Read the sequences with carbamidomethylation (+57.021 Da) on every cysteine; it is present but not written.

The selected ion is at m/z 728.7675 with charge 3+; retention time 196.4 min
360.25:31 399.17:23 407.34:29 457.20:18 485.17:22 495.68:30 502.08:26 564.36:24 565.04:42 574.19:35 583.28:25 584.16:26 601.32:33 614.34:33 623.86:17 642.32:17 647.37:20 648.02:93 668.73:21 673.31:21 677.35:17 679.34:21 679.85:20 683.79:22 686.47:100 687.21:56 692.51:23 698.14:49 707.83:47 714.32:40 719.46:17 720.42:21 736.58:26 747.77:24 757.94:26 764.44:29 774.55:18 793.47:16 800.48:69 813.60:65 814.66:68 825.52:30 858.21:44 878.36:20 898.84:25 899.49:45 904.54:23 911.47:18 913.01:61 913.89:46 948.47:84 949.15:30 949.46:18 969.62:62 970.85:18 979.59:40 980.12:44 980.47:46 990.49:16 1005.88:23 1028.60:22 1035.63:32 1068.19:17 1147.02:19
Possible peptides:
1. LLPLIHALESQGVVIQLANR, probability 99%
Modifications: none
Calculated monoisotopic mass: 2183.2790 Da
Share of listed intensity explained: 26%
Cleavages seen: 7 of 19
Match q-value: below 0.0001
Taxon: Escherichia coli
What each peak is: 360.25 (y3), 601.32 (y5), 813.60 (y7), 407.34 (y7(2+)), 969.62 (y9), 979.59 (y18(2+)), 686.47 (b13(2+)), 913.01 (b17(2+)), 948.47 (b18(2+)), 1005.88 (b19(2+)), 714.32 (y6 or y13(2+))

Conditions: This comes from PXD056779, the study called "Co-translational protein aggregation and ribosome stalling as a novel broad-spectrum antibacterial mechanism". organism=Escherichia coli. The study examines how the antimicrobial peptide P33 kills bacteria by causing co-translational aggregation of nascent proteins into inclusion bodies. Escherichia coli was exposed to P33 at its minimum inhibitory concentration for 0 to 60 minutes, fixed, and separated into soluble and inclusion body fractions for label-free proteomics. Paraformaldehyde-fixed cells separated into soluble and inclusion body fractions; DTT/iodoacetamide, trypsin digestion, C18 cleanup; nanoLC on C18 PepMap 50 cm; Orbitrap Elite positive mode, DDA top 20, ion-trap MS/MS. Conditions of this sample: material: cells. The peptides result from digestion with trypsin. The mass spectrometer was LTQ Orbitrap Elite. MS2 resolution: low (0.5 m/z tolerance).